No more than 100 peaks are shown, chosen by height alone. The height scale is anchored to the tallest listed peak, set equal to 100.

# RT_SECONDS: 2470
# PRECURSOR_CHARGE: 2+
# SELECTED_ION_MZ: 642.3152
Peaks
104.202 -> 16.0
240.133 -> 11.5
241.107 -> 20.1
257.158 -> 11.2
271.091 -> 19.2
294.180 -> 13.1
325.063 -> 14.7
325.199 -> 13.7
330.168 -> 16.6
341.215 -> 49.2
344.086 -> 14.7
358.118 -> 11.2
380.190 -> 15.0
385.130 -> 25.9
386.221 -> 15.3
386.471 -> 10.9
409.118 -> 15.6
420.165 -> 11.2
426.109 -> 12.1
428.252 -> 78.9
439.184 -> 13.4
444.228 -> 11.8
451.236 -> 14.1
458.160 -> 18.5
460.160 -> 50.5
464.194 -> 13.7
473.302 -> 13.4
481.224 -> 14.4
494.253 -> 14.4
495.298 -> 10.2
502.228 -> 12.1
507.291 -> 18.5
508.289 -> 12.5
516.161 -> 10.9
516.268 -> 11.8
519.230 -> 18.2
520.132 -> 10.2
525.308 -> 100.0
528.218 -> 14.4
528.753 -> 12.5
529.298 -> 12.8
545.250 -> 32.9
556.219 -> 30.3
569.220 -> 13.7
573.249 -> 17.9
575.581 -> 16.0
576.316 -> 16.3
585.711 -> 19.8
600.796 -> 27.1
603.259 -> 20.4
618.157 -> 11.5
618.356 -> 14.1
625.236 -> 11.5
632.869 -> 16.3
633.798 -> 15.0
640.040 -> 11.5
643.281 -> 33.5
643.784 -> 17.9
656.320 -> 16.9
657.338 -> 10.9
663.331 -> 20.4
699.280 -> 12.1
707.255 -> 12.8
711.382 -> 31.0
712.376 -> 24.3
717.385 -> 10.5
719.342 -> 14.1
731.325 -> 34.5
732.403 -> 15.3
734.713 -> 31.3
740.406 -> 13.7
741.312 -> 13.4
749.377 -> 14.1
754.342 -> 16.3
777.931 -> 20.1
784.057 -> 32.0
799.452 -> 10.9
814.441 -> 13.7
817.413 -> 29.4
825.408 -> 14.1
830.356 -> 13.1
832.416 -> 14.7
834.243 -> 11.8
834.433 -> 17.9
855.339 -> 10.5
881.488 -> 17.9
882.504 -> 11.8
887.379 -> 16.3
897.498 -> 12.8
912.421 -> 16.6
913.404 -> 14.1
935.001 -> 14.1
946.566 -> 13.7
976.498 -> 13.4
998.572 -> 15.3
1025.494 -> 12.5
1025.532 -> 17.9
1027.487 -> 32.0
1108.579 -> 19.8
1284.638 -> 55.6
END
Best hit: C[+57.0215]QNGIWPSPPK
Match probability: 99%
Formula: C57H86N16O16S | Calculated monoisotopic mass: 1282.6128 Da | Matched intensity: 26% | Residues the ladder does not order: C1-N3, P9-K11
Annotation:
341.22 → y3
428.25 → y4
525.31 → y5
711.38 → y6
881.49 → y8
460.16 → b4
573.25 → b5
507.29 → y5-H2O
271.09 → b2-H2O
385.13 → b3-H2O
556.22 → b5-NH3
741.31 → b6-H2O
545.25 → a5
633.80 → prec-NH3²⁺

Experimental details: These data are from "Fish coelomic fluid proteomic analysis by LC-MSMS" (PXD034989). Proteins were subjected to digestion with trypsin. Spectrometer: timsTOF Pro.